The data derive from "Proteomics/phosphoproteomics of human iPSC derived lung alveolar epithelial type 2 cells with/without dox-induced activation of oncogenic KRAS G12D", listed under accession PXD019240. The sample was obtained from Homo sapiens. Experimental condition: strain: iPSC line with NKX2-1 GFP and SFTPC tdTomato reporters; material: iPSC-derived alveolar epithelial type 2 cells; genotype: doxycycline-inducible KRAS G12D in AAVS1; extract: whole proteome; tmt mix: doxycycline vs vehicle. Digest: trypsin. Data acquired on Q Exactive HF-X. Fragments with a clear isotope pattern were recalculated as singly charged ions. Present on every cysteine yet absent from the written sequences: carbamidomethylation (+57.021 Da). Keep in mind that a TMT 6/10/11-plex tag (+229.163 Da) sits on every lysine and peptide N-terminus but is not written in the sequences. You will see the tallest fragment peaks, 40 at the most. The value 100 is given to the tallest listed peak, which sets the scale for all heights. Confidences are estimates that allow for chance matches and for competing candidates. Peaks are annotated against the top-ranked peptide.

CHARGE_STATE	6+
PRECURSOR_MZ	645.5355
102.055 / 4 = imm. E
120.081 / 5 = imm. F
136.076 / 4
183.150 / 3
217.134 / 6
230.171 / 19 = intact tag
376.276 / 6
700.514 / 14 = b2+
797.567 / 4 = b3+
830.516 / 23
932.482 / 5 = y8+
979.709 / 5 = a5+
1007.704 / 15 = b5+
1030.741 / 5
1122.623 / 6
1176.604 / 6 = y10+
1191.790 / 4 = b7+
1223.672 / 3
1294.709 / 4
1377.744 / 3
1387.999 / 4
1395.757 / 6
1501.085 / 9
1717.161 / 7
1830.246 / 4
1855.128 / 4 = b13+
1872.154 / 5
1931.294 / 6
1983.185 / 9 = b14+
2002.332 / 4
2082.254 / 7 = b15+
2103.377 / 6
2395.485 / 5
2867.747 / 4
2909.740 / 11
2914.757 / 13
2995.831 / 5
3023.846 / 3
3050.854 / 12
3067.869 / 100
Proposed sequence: KLPPLPSLTSQPHQVLASEPIPFSDLQQVSR
ID confidence: probable
Elemental formula: C170[13C]8H289N43[15N]2O50
Backbone bonds with an ion: 9 of 30
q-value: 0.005
From protein: Ragulator complex protein LAMTOR1 (LAMTOR1, Q6IAA8)
Residues: 104-134
Order taken from the database: K1-L2, P4-L5, P6-S7, L8-H13, L16-I21, P22-F23, S24-R31